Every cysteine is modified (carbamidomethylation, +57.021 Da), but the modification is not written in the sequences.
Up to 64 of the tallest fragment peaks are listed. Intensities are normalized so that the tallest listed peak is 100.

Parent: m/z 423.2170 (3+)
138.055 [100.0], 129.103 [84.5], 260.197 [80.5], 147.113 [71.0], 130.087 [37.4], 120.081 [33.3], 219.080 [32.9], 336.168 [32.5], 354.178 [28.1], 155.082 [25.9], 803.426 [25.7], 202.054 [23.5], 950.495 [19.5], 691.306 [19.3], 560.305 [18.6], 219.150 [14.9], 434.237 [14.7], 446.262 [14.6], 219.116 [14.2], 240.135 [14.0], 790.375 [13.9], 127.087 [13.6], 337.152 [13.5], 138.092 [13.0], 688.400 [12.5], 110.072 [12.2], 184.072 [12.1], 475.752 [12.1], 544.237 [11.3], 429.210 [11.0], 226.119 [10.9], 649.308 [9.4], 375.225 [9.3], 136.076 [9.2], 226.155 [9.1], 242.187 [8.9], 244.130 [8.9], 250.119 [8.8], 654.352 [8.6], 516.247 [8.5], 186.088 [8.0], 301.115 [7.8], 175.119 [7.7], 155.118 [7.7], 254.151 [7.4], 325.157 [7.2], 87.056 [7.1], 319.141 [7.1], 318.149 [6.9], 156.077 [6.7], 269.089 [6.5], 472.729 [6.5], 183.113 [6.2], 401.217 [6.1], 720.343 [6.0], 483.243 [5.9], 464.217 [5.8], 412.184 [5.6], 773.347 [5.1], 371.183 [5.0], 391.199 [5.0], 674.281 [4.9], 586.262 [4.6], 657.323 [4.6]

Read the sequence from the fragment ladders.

The precursor has m/z 423.2170 and charge 3+, which gives a neutral mass of 1266.629 Da.

y series, reading in from the C-terminus, initial value water plus a proton (19.018):
y1 147.113: +128.095 = K
y2 260.197: +113.084 = L/I
y3 375.225: +115.028 = perhaps D
y4 446.262: +71.037 = A
y5 560.305: +114.043 = N
y6 688.400: +128.095 = K
y7 803.426: +115.026 = D
y8 950.495: +147.069 = F
Subtracting the last y ion from MH+: 317.14 = an unread stretch

The b series goes from the N-terminus, and its starting value is a proton (1.007):
b2 219.080: +218.073 = tentatively A + M(+15.99), or M + S, order unknown
b3 318.149: +99.069 = V

Reading, N- to C-terminus: (218.073 Da)VFDKNA(115.028 Da)LK (unresolved stretches are given as masses). L stands for leucine or isoleucine, which have the same mass.

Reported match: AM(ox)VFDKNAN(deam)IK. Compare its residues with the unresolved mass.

218.073: AM(ox), 218.073 by calculation
115.028: N(deam), 115.027 by calculation
Whole peptide: calculated 1266.628 Da, measured 1266.629.

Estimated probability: 99%
Labelled peaks: imm. N 87.06 | imm. F 120.08 | y_1-H2O 129.10 | y_1-NH3 130.09 | y_1 147.11 | b_2-CH4SO 155.08 | b_2 219.08 | y_2-H2O 242.19 | b_3-CH4SO 254.15 | y_2 260.20 | int NAN(deam) 301.12 | b_3 318.15 | y_3 375.23 | int FDK 391.20 | b_4-CH4SO 401.22 | int DKNA 429.21 | y_4 446.26 | y_8++ 475.75 | b_5-CH4SO 516.25 | y_5 560.31 | y_6 688.40 | y_7 803.43 | y_8 950.50